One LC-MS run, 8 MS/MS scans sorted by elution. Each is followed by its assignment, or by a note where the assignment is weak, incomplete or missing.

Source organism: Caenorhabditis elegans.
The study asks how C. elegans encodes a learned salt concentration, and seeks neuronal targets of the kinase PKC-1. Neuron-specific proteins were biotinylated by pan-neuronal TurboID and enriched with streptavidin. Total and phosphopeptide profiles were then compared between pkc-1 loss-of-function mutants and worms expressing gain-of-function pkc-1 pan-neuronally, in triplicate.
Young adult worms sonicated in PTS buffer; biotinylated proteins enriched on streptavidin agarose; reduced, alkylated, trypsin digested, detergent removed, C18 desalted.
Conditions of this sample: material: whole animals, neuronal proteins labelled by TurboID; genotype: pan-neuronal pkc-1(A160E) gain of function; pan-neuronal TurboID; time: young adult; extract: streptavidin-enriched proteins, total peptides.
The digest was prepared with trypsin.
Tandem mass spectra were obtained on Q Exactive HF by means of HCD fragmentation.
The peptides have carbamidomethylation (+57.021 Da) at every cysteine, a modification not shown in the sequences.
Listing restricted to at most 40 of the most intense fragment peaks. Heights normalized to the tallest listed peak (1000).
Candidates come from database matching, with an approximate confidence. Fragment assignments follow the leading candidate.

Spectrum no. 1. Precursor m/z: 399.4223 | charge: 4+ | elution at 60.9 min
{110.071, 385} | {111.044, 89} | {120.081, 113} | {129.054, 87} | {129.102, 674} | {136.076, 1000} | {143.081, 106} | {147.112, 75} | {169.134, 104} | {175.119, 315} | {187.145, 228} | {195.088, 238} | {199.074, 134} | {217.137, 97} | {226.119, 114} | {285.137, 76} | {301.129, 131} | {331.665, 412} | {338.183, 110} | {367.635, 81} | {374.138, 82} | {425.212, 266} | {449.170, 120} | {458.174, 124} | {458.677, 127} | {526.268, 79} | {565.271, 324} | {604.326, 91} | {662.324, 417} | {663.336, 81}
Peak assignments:
175.119 → y1 +R
338.183 → y2 +Y
425.212 → y3 +S
526.268 → y4 +T
301.129 → b2 +YH
458.174 → b8++
565.271 → y5-H2O
662.324 → y6-H2O
331.665 → y6-H2O++
449.170 → b8-H2O++
195.088 → internal HG
110.071 → H immonium
136.076 → Y immonium
458.677 → b8++ isotope
Call: YHGHSMSDPGTSYR
Match confidence: 0.90
Theoretical neutral mass: 1593.6630 Da | Precursor error: -1.8 ppm | Share of listed intensity explained: 64% | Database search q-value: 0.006 | Protein: Probable pyruvate dehydrogenase E1 component subunit alpha, mitochondrial (pdha-1, P52899) | Residues: 283-296 | Taxon: Caenorhabditis elegans

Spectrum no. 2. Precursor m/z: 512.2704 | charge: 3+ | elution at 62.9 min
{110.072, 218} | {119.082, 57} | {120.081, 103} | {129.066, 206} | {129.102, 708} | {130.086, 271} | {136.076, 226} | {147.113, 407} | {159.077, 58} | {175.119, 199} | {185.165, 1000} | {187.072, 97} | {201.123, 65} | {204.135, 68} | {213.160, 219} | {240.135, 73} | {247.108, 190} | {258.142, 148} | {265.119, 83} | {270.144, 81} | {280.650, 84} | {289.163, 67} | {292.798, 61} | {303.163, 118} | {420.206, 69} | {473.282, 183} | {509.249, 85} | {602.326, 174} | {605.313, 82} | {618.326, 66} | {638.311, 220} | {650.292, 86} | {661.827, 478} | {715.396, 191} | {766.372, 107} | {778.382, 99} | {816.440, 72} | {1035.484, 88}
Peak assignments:
147.113 → y1 +K
420.206 → y4 +GSE
650.292 → y6 +TE
778.382 → y7 +K
1035.484 → y9 +EQ
661.827 → y12++ +SSI
213.160 → b2 +VI
129.102 → y1-H2O
130.086 → y1-NH3
258.142 → y2-H2O
509.249 → y9-H2O++
185.165 → a2
159.077 → internal EG-CO
187.072 → internal EG
201.123 → internal IS
Call: VISSIEQKTEGSEK
Match confidence: 0.90
Theoretical neutral mass: 1533.7886 Da | Precursor error: +0.5 ppm | Share of listed intensity explained: 57% | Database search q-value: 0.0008

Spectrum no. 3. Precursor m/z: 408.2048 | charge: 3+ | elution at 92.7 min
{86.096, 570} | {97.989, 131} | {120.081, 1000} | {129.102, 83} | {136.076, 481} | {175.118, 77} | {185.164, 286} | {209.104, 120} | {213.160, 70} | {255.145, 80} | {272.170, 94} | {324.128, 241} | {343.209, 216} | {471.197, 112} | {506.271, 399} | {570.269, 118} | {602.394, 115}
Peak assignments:
175.118 → y1 +R
272.170 → y2 +P
343.209 → y3 +A
506.271 → y4 +Y
209.104 → b2 +AH
324.128 → b3 +D
471.197 → b4 +F
570.269 → b5 +V
255.145 → y2-NH3
120.081 → F immonium
136.076 → Y immonium
Call: AHDFVFYAPR
Match confidence: 0.99
Theoretical neutral mass: 1221.5931 Da | Precursor error: -0.4 ppm | Share of listed intensity explained: 70% | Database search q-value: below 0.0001 | Protein: Moesin/ezrin/radixin homolog 1 (erm-1, G5EGU8) | Residues: 265-274 | Taxon: Caenorhabditis elegans

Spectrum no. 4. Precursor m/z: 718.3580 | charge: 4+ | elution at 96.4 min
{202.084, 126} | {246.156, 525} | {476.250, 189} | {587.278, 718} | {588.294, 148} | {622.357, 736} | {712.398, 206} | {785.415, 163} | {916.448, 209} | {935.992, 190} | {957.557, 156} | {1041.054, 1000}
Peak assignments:
622.357 → y5
785.415 → y6 +Y
916.448 → y7 +M
935.992 → y16++
1041.054 → y18++ +PI
476.250 → internal PSYK
Call: AGNSEMAEPIAIRPTSETVMYPSYKK
Match confidence: 0.60

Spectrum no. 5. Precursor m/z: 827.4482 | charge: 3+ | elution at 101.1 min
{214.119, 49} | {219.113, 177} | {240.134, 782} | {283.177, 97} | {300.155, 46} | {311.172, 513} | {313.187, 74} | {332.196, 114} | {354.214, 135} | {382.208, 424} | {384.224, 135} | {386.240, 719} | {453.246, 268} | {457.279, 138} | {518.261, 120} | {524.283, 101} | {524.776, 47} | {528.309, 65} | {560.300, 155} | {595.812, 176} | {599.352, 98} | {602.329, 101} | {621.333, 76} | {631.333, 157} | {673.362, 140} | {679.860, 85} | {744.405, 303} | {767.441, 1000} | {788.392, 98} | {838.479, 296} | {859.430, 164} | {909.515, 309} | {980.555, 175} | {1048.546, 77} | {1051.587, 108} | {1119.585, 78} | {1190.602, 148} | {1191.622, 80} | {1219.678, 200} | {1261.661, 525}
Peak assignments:
386.240 → y4
457.279 → y5 +A
528.309 → y6 +A
599.352 → y7 +A
767.441 → y9 +PA
384.224 → y9++
838.479 → y10 +A
909.515 → y11 +A
980.555 → y12 +A
1051.587 → y13 +A
1219.678 → y15 +PA
219.113 → b2 +AF
332.196 → b3 +I
518.261 → b5 +AD
1048.546 → b10
524.776 → b10++
1119.585 → b11 +A
560.300 → b11++
595.812 → b12++ +A
1261.661 → b13 +A
631.333 → b13++
679.860 → b14++ +P
214.119 → internal AAA
240.134 → internal AAP
300.155 → internal IAD
311.172 → internal AAAP
313.187 → internal PSK
382.208 → internal PAAAA
453.246 → internal PAAAAA
602.329 → internal PSKFAA
Call: AFIADPSKFAAAAPAAAAAPAAAAPAAK
Match confidence: 0.99
Theoretical neutral mass: 2479.3223 Da | Precursor error: +0.2 ppm | Share of listed intensity explained: 84% | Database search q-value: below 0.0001 | Protein: Large ribosomal subunit protein uL10 (rplp-0, Q93572) | Residues: 267-294 | Taxon: Caenorhabditis elegans

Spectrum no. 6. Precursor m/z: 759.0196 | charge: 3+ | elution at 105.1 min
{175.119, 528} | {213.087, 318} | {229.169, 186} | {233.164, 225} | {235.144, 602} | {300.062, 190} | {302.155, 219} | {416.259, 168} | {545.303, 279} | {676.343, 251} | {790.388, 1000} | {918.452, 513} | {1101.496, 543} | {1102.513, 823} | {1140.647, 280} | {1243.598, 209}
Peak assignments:
175.119 → y1 +R
416.259 → y3 +QI
545.303 → y4 +E
676.343 → y5 +M
790.388 → y6 +N
918.452 → y7 +Q
1243.598 → y10 +PDL
233.164 → a2
213.087 → internal PD
Call: IFCCHGGLSPDLQNMEQIR
Match confidence: 0.90
Theoretical neutral mass: 2274.0344 Da | Precursor error: +1.1 ppm | Share of listed intensity explained: 55% | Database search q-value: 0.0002 | Protein: Serine/threonine-protein phosphatase PP1-alpha (gsp-1, Q27497) | Residues: 169-187 | Taxon: Caenorhabditis elegans

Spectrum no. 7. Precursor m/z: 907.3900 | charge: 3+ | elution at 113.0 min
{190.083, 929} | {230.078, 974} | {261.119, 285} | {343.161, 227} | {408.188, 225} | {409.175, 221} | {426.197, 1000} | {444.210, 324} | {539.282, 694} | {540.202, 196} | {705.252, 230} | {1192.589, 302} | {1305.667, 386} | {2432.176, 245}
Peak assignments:
190.083 → y2 +GN
261.119 → y3 +A
230.078 → b2 +DN
343.161 → b3 +L
444.210 → b4 +T
426.197 → b4-H2O
539.282 → b5-H2O
Call: DNLTLWTSDVGAEDQEQEGNQEAGN
Match confidence: 0.60

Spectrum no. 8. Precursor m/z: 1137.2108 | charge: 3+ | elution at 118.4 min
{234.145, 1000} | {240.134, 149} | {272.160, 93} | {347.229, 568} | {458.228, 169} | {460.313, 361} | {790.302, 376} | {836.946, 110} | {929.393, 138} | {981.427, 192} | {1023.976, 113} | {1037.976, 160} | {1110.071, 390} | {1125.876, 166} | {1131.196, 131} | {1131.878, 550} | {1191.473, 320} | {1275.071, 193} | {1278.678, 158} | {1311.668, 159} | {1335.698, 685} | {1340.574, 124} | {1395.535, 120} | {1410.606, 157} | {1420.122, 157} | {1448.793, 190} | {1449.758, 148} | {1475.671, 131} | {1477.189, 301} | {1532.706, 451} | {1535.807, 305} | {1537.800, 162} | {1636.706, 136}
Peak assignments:
234.145 → y2 +SK
347.229 → y3 +I
460.313 → y4 +L
1278.678 → y14
1335.698 → y15 +G
1448.793 → y16 +L
1535.807 → y17 +S
836.946 → y18++ +H
1110.071 → y23++
458.228 → b4
790.302 → b7 +GCD
1191.473 → b10 +CLQ
1636.706 → b14
981.427 → b17++ +THS
1037.976 → b18++ +L
1475.671 → b29++
1532.706 → y30-NH3++
240.134 → b2-H2O
929.393 → b16-NH3++
1410.606 → b28-NH3++
1131.196 → precursor-H2O+++
272.160 → internal GTL
Call: KEAEGCDCLQGFQLTHSLGGGTGSGMGTLLISK
Match confidence: 0.90
Theoretical neutral mass: 3408.6112 Da | Precursor error: -0.2 ppm | Share of listed intensity explained: 74% | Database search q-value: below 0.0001